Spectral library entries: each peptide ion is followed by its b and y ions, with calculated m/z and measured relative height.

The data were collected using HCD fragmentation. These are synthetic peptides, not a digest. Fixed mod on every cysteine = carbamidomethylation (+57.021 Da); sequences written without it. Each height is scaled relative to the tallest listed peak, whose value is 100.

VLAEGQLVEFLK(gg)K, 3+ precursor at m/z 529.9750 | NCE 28
-----
147.113  9 = y(1)+
213.160  38 = b(2)+
284.197  5 = b(3)+
325.205  4 = y(4)++
389.251  21 = y(2)+
389.727  2 = y(5)++
413.239  4 = b(4)+
439.261  5 = y(6)++
470.261  3 = b(5)+
495.803  3 = y(7)++
502.335  22 = y(3)+
559.832  3 = y(8)++
588.343  11 = y(9)++
598.320  37 = b(6)+
649.403  44 = y(4)+
652.864  7 = y(10)++
688.383  65 = y(11)++
711.404  41 = b(7)+
721.406  2 = b(12)++
744.925  17 = y(12)++
778.446  100 = y(5)+
810.472  5 = b(8)+
877.514  41 = y(6)+
939.515  6 = b(9)+
990.598  18 = y(7)+
1086.583  1 = b(10)+
1118.657  2 = y(8)+
1175.678  6 = y(9)+
-----

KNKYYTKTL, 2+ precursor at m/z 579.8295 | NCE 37
-----
132.102  27 = y(1)+
233.150  100 = y(2)+
243.145  46 = b(2)+
361.245  35 = y(3)+
371.240  23 = b(3)+
463.758  19 = b(7)++
514.282  15 = b(8)++
534.303  27 = b(4)+
798.414  50 = b(6)+
916.514  15 = y(7)+
926.509  23 = b(7)+
-----

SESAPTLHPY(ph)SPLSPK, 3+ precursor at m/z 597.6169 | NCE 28
-----
147.113  2 = y(1)+
217.082  41 = b(2)+
244.166  18 = y(2)+
304.114  10 = b(3)+
331.198  12 = y(3)+
484.728  12 = y(8)++
541.334  3 = y(5)+
553.258  14 = y(9)++
609.800  4 = y(10)++
660.323  6 = y(11)++
708.850  77 = y(12)++
744.368  19 = y(13)++
787.884  100 = y(14)++
871.396  2 = y(7)+
968.449  45 = y(8)+
1105.508  9 = y(9)+
-----

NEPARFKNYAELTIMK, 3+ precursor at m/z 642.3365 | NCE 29
-----
147.113  5 = y(1)+
244.093  12 = b(2)+
278.153  5 = y(2)+
391.237  1 = y(3)+
479.249  2 = b(8)++
492.285  1 = y(4)+
734.412  7 = y(6)+
767.886  1 = b(13)++
792.932  2 = y(13)++
805.449  9 = y(7)+
824.428  2 = b(14)++
841.458  100 = y(14)++
843.447  2 = b(7)+
905.980  1 = y(15)++
968.512  5 = y(8)+
-----

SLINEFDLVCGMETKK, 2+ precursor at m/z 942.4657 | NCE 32
-----
147.113  23 = y(1)+
201.123  84 = b(2)+
314.207  21 = b(3)+
376.255  23 = y(3)+
428.250  19 = b(4)+
557.293  21 = b(5)+
664.323  19 = y(11)++
693.360  37 = y(6)+
785.866  28 = y(13)++
842.408  33 = y(14)++
853.391  84 = y(7)+
952.459  63 = y(8)+
1065.543  37 = y(9)+
1180.570  100 = y(10)+
1327.638  95 = y(11)+
1456.681  23 = y(12)+
1570.724  67 = y(13)+
-----

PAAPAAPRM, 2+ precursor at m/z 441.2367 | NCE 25
-----
169.097  43 = b(2)+
240.134  50 = b(3)+
321.673  26 = y(6)++
337.187  1 = b(4)+
357.192  15 = y(7)++
403.212  4 = y(3)+
474.249  4 = y(4)+
479.261  1 = b(6)+
545.286  9 = y(5)+
642.339  100 = y(6)+
713.376  39 = y(7)+
784.413  21 = y(8)+
-----

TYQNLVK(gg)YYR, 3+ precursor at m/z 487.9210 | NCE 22
-----
175.119  11 = y(1)+
265.118  35 = b(2)+
338.182  25 = y(2)+
372.195  71 = y(4)++
393.177  6 = b(3)+
421.730  45 = y(5)++
478.272  15 = y(6)++
481.259  8 = b(7)++
501.246  70 = y(3)+
507.220  19 = b(4)+
535.293  15 = y(7)++
599.322  90 = y(8)++
620.304  53 = b(5)+
680.854  42 = y(9)++
719.372  15 = b(6)+
743.383  100 = y(4)+
842.452  19 = y(5)+
955.536  6 = y(6)+
961.510  3 = b(7)+
1069.579  5 = y(7)+
-----

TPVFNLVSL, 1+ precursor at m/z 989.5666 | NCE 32
-----
199.108  34 = b(2)+
219.134  6 = y(2)+
298.176  87 = b(3)+
318.202  4 = y(3)+
445.245  53 = b(4)+
559.287  98 = b(5)+
672.372  100 = b(6)+
692.398  1 = y(6)+
771.440  14 = b(7)+
858.472  2 = b(8)+
-----

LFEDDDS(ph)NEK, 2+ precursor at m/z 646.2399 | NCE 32
-----
147.113  55 = y(1)+
261.160  100 = b(2)+
390.202  32 = b(3)+
787.251  31 = y(6)+
902.282  52 = b(7)+
1031.320  35 = y(8)+
1178.389  32 = y(9)+
-----

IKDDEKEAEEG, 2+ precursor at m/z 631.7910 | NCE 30
-----
205.082  10 = y(2)+
242.186  23 = b(2)+
334.124  6 = y(3)+
472.240  9 = b(4)+
529.754  12 = b(9)++
575.249  100 = y(10)++
594.275  45 = b(10)++
662.299  9 = y(6)+
729.378  7 = b(6)+
791.342  18 = y(7)+
906.369  9 = y(8)+
929.457  10 = b(8)+
1021.396  79 = y(9)+
1058.500  23 = b(9)+
1149.491  9 = y(10)+
-----

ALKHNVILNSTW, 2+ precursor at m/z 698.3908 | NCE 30
-----
185.128  25 = b(2)+
205.097  100 = y(1)+
306.145  90 = y(2)+
388.742  10 = b(7)++
393.177  10 = y(3)+
445.285  10 = b(8)++
450.282  5 = b(4)+
502.306  15 = b(9)++
545.822  20 = b(10)++
564.325  10 = b(5)+
596.346  20 = b(11)++
620.304  5 = y(5)+
663.394  50 = b(6)+
776.478  70 = b(7)+
889.562  55 = b(8)+
1003.605  35 = b(9)+
1090.637  20 = b(10)+
1191.684  20 = b(11)+
-----

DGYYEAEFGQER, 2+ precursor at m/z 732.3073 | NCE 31
-----
173.056  5 = b(2)+
175.119  13 = y(1)+
304.162  9 = y(2)+
336.119  48 = b(3)+
432.220  4 = y(3)+
489.242  36 = y(4)+
499.182  3 = b(4)+
636.310  58 = y(5)+
765.353  47 = y(6)+
836.390  100 = y(7)+
965.432  83 = y(8)+
1128.496  73 = y(9)+
-----

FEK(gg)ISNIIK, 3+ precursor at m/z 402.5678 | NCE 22
-----
147.113  26 = y(1)+
187.144  2 = y(3)++
244.166  2 = y(4)++
260.132  12 = b(3)++
260.197  31 = y(2)+
277.118  30 = b(2)+
287.682  9 = y(5)++
316.674  6 = b(4)++
344.224  2 = y(6)++
360.190  6 = b(5)++
373.281  18 = y(3)+
417.211  3 = b(6)++
465.293  56 = y(7)++
473.753  2 = b(7)++
487.324  35 = y(4)+
519.256  24 = b(3)+
529.814  11 = y(8)++
574.356  100 = y(5)+
632.340  10 = b(4)+
687.440  21 = y(6)+
719.372  3 = b(5)+
833.415  8 = b(6)+
946.499  6 = b(7)+
-----

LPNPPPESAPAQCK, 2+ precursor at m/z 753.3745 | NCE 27
-----
211.144  6 = b(2)+
307.143  5 = y(2)+
325.187  15 = b(3)+
422.240  4 = b(4)+
435.202  1 = y(3)+
494.232  3 = y(9)++
542.758  25 = y(10)++
591.285  100 = y(11)++
603.292  10 = y(5)+
648.306  12 = y(12)++
674.329  2 = y(6)+
696.832  13 = y(13)++
761.361  3 = y(7)+
903.457  3 = b(9)+
987.456  10 = y(9)+
1084.509  28 = y(10)+
1181.562  35 = y(11)+
1199.605  2 = b(12)+
1295.605  9 = y(12)+
-----